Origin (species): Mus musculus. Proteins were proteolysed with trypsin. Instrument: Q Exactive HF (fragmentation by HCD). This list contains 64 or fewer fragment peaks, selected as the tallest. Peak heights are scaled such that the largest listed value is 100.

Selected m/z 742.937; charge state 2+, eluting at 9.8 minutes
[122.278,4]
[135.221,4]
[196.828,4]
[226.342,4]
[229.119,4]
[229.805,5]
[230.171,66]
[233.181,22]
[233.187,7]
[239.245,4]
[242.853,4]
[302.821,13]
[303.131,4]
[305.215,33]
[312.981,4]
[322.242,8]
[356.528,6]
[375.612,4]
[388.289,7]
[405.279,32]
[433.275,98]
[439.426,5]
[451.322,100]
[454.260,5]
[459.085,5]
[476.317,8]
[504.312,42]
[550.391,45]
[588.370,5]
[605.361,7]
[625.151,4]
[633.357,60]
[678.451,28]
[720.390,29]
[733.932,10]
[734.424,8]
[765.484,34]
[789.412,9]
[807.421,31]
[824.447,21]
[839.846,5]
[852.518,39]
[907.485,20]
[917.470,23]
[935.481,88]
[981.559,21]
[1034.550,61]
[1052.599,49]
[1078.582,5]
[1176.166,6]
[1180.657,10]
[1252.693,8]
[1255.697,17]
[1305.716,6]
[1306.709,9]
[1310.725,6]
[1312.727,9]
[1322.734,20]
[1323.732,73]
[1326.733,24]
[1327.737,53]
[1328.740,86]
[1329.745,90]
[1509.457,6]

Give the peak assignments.
303.131 -> internal SSQ, 305.215 -> cleaved tag, 405.279 -> a1, 433.275 -> b1, 451.322 -> y1, 476.317 -> a2, 504.312 -> b2, 550.391 -> y2, 605.361 -> a3, 633.357 -> b3, 678.451 -> y3, 720.390 -> b4, 733.932 -> parent-H2O 2+, 734.424 -> parent-NH3 2+, 765.484 -> y4, 789.412 -> b5-H2O, 807.421 -> b5, 852.518 -> y5, 907.485 -> a6, 917.470 -> b6-H2O, 935.481 -> b6, 981.559 -> y6, 1034.550 -> b7, 1052.599 -> y7

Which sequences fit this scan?
(tmtpro)-QAESSQVK(tmtpro) (99%)

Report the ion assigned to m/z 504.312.
Identity of m/z 504.312: b2 - the first 2 residues (QA), charge 1+.

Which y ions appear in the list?
y1, y2, y3, y4, y5, y6 and y7.

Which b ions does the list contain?
b1, b2, b3, b4, b5, b6 and b7.